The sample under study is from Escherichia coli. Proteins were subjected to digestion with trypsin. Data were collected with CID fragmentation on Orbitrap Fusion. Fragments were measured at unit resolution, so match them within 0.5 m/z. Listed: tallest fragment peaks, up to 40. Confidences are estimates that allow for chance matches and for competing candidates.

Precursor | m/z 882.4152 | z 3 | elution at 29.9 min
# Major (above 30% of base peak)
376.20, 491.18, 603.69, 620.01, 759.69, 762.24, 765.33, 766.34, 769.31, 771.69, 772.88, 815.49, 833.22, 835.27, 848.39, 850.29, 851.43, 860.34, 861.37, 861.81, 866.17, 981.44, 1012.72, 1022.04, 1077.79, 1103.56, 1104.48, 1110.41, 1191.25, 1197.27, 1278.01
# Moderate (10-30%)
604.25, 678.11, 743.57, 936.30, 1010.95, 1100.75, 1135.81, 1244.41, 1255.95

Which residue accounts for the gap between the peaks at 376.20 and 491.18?
Spacing 114.98 -> aspartate (D), residue mass 115.03.

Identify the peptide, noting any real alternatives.
(tmt)-EGFDSLPESSEQEDDM(ox)LDK(tmt) (near certain, 99%)

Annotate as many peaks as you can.
765.33 → b5
860.34 → b6-H2O
981.44 → y6
491.18 → y2
1077.79 → b17²⁺
766.34 → b5 M+1
1110.41 → y7
1104.48 → b8
376.20 → y1
771.69 → y11²⁺
833.22 → b13²⁺
604.25 → y3
1135.81 → b18²⁺
678.11 → b4

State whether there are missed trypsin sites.
No.

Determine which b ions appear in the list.
b4, b5, b8, b13, b17 and b18.

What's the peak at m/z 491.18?
m/z 491.18 is identified as y2, representing the last 2 residues (DK), charge 1+.

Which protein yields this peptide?
2Fe-2S ferredoxin (fdx, P0A9R5), residues 57 to 75.